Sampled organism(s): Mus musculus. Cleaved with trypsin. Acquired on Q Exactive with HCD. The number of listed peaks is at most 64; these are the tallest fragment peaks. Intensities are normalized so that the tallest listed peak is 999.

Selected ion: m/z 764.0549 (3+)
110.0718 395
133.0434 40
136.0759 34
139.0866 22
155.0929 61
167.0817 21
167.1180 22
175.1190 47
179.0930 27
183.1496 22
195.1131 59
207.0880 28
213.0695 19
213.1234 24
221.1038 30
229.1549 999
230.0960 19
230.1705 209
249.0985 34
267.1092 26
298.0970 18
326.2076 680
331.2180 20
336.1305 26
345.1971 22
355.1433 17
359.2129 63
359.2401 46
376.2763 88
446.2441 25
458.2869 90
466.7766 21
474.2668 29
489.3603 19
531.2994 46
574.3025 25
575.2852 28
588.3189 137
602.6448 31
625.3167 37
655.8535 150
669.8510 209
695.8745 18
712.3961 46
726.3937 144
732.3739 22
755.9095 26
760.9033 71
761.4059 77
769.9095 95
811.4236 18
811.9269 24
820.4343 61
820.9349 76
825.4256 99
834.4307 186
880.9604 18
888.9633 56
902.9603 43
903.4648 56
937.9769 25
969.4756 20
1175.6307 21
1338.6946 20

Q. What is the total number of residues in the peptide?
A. 15 residues.

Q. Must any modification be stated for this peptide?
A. Yes, the peptide has a TMT 6/10/11-plex tag on the N-terminus, a TMT 6/10/11-plex tag on K4 and carbamidomethylation on C12.

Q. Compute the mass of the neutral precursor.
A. 2289.143 Da, from (m/z − 1.00728) × 3.

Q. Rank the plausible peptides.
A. {"(+229.16)-ESEK(+229.16)ENYLSEHC(+57.02)PPL": 0.99}

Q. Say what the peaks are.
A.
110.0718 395 H immonium
133.0434 40 C(cam) immonium
136.0759 34 Y immonium
139.0866 22 unassigned
155.0929 61 unassigned
167.0817 21 unassigned
167.1180 22 internal PP-CO
175.1190 47 unassigned
179.0930 27 unassigned
183.1496 22 unassigned
195.1131 59 internal PP
207.0880 28 unassigned
213.0695 19 unassigned
213.1234 24 unassigned
221.1038 30 unassigned
229.1549 999 y2
230.0960 19 unassigned
230.1705 209 tag ion
249.0985 34 internal EH-H2O
267.1092 26 internal EH
298.0970 18 internal HC(+57.02)
326.2076 680 y3
331.2180 20 a1
336.1305 26 unassigned
345.1971 22 unassigned
355.1433 17 internal C(+57.02)PP
359.2129 63 b1
359.2401 46 unassigned
376.2763 88 unassigned
446.2441 25 b2
458.2869 90 unassigned
466.7766 21 b4++
474.2668 29 unassigned
489.3603 19 unassigned
531.2994 46 b5++
574.3025 25 unassigned
575.2852 28 b3
588.3189 137 b6++
602.6448 31 unassigned
625.3167 37 unassigned
655.8535 150 unassigned
669.8510 209 b7++
695.8745 18 unassigned
712.3961 46 unassigned
726.3937 144 b8++
732.3739 22 unassigned
755.9095 26 unassigned
760.9033 71 b9-H2O++
761.4059 77 b9-H2O++ isotope
769.9095 95 b9++
811.4236 18 unassigned
811.9269 24 unassigned
820.4343 61 unassigned
820.9349 76 unassigned
825.4256 99 b10-H2O++
834.4307 186 b10++
880.9604 18 unassigned
888.9633 56 unassigned
902.9603 43 b11++
903.4648 56 b11++ isotope
937.9769 25 unassigned
969.4756 20 unassigned
1175.6307 21 b6
1338.6946 20 b7